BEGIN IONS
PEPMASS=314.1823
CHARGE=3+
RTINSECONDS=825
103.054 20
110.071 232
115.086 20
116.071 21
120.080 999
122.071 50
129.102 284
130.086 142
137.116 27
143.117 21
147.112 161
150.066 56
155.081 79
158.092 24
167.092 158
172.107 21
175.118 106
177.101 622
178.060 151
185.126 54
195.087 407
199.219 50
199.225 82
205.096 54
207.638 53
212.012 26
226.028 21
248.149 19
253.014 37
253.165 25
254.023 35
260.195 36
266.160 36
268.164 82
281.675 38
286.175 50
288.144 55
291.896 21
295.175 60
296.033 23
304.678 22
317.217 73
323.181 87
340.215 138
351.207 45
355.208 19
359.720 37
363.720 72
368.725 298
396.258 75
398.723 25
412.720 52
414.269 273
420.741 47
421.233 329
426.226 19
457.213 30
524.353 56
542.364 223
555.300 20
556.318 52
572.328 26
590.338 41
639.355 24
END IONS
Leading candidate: GFGHKPGLK (0.99)
From protein: Zinc finger protein 746 (ZNF746, Q6NUN9); Residues: 433-441; Species: Homo sapiens; Residues the ladder does not order: none
Explained peaks:
immonium H: 110.071
immonium F: 120.080
y1-H2O: 129.102
y1-NH3: 130.086
y1: 147.112
internal PG: 155.081
internal GH-CO: 167.092
a2: 177.101
internal GH: 195.087
b2: 205.096
y4 2+: 207.638
y2: 260.195
internal HK: 266.160
internal PGL: 268.164
y8 3+: 295.175
y3: 317.217
internal GHK: 323.181
y6 2+: 340.215
y7 2+: 368.725
y4-H2O: 396.258
y4: 414.269
y5: 542.364

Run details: In terms of species, the sample is from Homo sapiens. Protein cleavage by trypsin. Fragmentation used: HCD.